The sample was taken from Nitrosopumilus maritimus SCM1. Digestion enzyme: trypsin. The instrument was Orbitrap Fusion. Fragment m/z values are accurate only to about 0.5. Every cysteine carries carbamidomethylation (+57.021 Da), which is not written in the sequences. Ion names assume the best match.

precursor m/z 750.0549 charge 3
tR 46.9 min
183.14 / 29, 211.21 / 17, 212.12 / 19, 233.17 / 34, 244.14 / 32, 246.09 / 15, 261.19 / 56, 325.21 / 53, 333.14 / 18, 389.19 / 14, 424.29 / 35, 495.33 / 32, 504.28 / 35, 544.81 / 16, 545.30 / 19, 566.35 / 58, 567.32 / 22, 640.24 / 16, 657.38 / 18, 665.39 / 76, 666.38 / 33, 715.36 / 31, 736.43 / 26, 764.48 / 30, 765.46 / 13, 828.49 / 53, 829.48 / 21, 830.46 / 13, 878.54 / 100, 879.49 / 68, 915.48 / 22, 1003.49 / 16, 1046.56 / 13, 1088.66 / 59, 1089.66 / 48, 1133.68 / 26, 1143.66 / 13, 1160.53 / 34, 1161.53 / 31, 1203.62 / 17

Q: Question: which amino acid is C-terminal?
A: The residue is lysine (K).

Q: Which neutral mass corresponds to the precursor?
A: It is 2247.143 Da, since (m/z − 1.00728) × 3 gives that value.

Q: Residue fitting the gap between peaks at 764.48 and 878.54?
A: The residue matching the gap of 114.06 is asparagine (N), residue mass 114.04.

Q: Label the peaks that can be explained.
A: {"424.29": "y3 +YNK", "495.33": "y4 +A", "566.35": "y5 +A", "665.39": "y6 +V", "333.14": "y6^2", "764.48": "y7 +V", "878.54": "y8 +N", "1088.66": "y10 +PL", "545.30": "y10^2", "389.19": "b3 +FLQ", "504.28": "b4 +D", "715.36": "b6 +PN", "828.49": "b7 +I", "915.48": "b8 +S", "1046.56": "b9 +M", "1160.53": "b10 +N", "233.17": "a2", "261.19": "y2 or b2", "567.32": "y5 iso1", "666.38": "y6 iso1", "765.46": "y7 iso1", "829.48": "b7 iso1", "879.49": "y8 iso1", "1089.66": "y10 iso1", "1161.53": "b10 iso1"}

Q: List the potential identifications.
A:
  FLQDPNISMNPLNVVAAYNK - 0.99

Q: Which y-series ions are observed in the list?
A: y3, y4, y5, y6, y7, y8 and y10.